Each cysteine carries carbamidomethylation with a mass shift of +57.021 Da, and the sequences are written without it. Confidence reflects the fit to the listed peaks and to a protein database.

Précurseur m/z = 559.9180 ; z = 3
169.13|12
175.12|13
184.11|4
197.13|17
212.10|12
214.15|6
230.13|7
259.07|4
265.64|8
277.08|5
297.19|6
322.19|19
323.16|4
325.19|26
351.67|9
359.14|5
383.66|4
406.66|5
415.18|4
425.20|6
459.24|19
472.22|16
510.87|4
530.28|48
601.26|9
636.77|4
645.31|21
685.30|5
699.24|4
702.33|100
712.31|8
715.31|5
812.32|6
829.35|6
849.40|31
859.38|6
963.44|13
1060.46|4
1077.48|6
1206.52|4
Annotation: y1+ at 175.12 | y2+ at 322.19 | y3+ at 459.24 | y3++ at 230.13 | y4+ at 530.28 | y4++ at 265.64 | y5+ at 645.31 | y5++ at 323.16 | y6+ at 702.33 | y6++ at 351.67 | y7+ at 849.40 | y7++ at 425.20 | y8+ at 963.44 | y9+ at 1077.48 | y10+ at 1206.52 | b2+ at 197.13 | b3+ at 325.19 | b4+ at 472.22 | b5+ at 601.26 | b6+ at 715.31 | b7+ at 829.35 | y6-NH3+ at 685.30 | y9-NH3+ at 1060.46 | b7-NH3+ at 812.32 | a2+ at 169.13 | a3+ at 297.19 | internal-M(+15.99)E-H2O at 259.07 | internal-M(+15.99)E at 277.08
Proposed peptide: (+26.02)-IGQM(+15.99)ENNFGDAHFR
Reliability: 90%
Modified residues: an acetaldehyde adduct on the N-terminus and oxidation on M4; Precursor mass error: -2.6 ppm; Share of listed intensity explained: 87%; Cleavages seen: 12 of 13; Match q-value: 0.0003; Protein match: Porin (Fjoh_1779, A5FJ03); Observed mass: 1676.732 Da

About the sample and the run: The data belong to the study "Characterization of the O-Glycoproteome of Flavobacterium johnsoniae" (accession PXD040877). Source species: Flavobacterium johnsoniae UW101. Sample conditions: strain: UW101; extract: SDS-PAGE gel bands, trypsin digest. Digested with trypsin. Acquired on Orbitrap Fusion Lumos.